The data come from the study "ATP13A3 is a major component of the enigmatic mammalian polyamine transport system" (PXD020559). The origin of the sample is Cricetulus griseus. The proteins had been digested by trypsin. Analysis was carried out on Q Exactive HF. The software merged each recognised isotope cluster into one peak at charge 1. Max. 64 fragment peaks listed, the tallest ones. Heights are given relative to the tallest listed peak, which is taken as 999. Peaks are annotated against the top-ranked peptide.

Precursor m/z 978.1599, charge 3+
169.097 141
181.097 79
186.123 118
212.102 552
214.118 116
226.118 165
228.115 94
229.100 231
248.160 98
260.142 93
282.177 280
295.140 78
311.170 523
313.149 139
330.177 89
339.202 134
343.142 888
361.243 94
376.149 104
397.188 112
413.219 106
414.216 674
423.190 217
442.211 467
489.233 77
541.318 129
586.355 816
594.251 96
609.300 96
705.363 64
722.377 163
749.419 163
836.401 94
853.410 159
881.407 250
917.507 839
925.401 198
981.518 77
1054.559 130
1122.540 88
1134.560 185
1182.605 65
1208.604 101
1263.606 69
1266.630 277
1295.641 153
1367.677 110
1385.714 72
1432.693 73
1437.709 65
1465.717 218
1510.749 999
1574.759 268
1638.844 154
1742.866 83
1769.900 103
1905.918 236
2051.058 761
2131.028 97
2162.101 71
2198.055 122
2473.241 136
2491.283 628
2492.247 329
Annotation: 169.097 (int(PA)), 186.123 (int(NV-28)), 212.102 (int(PN)), 214.118 (int(NV)), 226.118 (int(QP)), 229.100 (b2), 248.160 (y2), 260.142 (int(MK)), 295.140 (int(PNT-18)), 311.170 (int(PNV)), 313.149 (int(PNT)), 339.202 (int(PQI)), 343.142 (b3), 361.243 (y3), 413.219 (int(PAIM)), 414.216 (a4), 442.211 (b4), 541.318 (int(PAIMK)), 586.355 (y5), 594.251 (int(PTEEH)), 609.300 (int(PNTQPA)), 749.419 (y6), 917.507 (y8), 1054.559 (y9), 1510.749 (y13), 1638.844 (y14), 1769.900 (y15), 2051.058 (y18), 2162.101 (y19-17), 2473.241 (y22-18)
Proposed peptide: MPNVPNTQPAIMKPTEEHPAYPQITK
Confidence: 99%
Modified residues: none | Chemical formula: C130H206N34O39S2 | Calculated monoisotopic mass: 2931.4623 Da | Error: -1.5 ppm | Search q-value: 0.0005 | Neutral mass: 2931.458 Da | Order not shown by the fragments: M1-P2, P5-Q8, P9-I11, P14-E17, P19-A20, P22-Q23, T25-K26